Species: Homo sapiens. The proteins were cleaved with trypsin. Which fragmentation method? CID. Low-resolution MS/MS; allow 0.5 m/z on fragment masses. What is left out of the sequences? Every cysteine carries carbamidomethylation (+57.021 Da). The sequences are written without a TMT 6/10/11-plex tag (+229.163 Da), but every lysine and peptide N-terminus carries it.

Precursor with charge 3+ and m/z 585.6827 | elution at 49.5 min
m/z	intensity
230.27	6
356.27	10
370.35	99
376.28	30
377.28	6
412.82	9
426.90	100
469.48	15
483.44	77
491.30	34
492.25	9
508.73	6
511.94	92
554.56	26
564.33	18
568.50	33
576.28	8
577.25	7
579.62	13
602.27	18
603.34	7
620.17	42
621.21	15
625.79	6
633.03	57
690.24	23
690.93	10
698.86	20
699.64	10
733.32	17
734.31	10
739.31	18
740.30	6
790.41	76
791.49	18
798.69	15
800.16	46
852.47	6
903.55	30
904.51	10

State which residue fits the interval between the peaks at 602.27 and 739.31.
The distance between the peaks is 137.04, which fits the residue mass of histidine (H), 137.06.

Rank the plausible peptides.
QMLHIIGLEDK, 0.90

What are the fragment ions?
b4(2+) (370.35) | y1 (376.28) | y1 iso1 (377.28) | b5(2+) (426.90) | b6(2+) (483.44) | y2 (491.30) | y2 iso1 (492.25) | y7(2+) (508.73) | b7(2+) (511.94) | b8(2+) (568.50) | parent-H2O(3+) (579.62) | b3 (602.27) | y3 (620.17) | y3 iso1 (621.21) | b9(2+) (633.03) | y4 (733.32) | y4 iso1 (734.31) | b4 (739.31) | b4 iso1 (740.30) | y5 (790.41) | y5 iso1 (791.49) | b5 (852.47) | y6 (903.55) | y6 iso1 (904.51)

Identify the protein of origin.
Phospholipid-transporting ATPase ABCA3 (ABCA3, Q99758), residues 647 to 657.

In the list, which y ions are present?
y1, y2, y3, y4, y5, y6 and y7.

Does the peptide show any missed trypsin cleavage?
None.